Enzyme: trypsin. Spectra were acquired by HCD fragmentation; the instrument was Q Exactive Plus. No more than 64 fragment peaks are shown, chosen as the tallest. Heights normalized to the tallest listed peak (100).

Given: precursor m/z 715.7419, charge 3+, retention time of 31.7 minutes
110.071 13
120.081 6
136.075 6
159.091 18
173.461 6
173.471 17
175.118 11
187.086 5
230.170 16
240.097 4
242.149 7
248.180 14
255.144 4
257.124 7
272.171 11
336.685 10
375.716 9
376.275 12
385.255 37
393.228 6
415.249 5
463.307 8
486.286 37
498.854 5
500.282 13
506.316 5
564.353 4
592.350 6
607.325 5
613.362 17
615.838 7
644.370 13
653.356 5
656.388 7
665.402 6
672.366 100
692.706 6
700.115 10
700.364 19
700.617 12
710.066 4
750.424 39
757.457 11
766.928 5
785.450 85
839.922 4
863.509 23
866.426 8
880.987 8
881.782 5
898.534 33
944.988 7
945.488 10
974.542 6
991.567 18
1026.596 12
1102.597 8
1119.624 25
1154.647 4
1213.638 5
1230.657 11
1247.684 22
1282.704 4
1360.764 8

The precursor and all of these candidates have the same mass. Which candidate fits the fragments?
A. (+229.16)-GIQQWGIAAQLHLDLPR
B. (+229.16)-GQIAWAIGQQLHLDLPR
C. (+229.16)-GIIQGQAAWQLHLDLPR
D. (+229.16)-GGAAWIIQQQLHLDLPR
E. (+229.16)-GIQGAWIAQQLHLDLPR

Pick D, (+229.16)-GGAAWIIQQQLHLDLPR.

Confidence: high
Matched peaks: 110.071 imm H, 159.091 imm W, 175.118 y1, 230.170 whole tag, 242.149 IQ internal, 255.144 y2-NH3, 257.124 QQ internal, 272.171 y2, 375.716 y6²⁺, 385.255 y3, 415.249 b3, 486.286 b4, 500.282 y4, 613.362 y5, 615.838 y10-NH3²⁺, 644.370 a5, 672.366 b5, 710.066 precursor-NH3³⁺, 750.424 y6, 757.457 a6, 766.928 b12²⁺, 785.450 b6, 863.509 y7, 880.987 b14²⁺, 898.534 b7, 974.542 y8-NH3, 991.567 y8, 1026.596 b8, 1102.597 y9-NH3, 1119.624 y9, 1154.647 b9, 1230.657 y10-NH3, 1247.684 y10, 1282.704 b10, 1360.764 y11